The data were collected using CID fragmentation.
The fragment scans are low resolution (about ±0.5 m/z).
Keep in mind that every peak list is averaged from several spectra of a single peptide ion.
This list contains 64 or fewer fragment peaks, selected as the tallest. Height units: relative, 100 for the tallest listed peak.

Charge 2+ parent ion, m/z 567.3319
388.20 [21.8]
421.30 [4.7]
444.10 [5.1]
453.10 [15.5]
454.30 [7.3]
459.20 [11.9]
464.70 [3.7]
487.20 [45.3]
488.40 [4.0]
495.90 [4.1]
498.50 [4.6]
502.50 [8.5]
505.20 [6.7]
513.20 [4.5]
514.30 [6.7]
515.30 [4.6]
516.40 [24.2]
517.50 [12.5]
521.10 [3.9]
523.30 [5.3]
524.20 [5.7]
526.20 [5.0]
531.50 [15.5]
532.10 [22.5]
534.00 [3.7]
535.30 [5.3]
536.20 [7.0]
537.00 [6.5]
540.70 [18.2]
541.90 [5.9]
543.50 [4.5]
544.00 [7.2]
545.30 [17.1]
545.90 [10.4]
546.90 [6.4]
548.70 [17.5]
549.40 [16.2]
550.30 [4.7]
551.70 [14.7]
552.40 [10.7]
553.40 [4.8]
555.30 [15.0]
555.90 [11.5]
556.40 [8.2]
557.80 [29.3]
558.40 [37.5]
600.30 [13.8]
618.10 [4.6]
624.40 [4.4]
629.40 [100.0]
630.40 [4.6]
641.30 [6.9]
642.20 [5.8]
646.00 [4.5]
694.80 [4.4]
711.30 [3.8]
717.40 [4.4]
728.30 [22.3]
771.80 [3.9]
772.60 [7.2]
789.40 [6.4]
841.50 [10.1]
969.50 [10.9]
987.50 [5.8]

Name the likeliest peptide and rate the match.
1) EYLVLQQLK - 99%

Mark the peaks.
629.40 is y5, 487.20 is b4-H2O, 558.40 is p-H2O++, 516.40 is y4, 728.30 is y6 or b6-H2O, 388.20 is y3, 600.30 is b5-H2O, 969.50 is b8-H2O, 841.50 is y7, 505.20 is b4, 630.40 is y5 isotope, 488.40 is b4-H2O isotope

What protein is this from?
Isoleucine--tRNA ligase, mitochondrial (ism1, Q9USL3), residues 848 to 856.

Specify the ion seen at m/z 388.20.
m/z 388.20 is y3: the last 3 residues (QLK), charge 1+.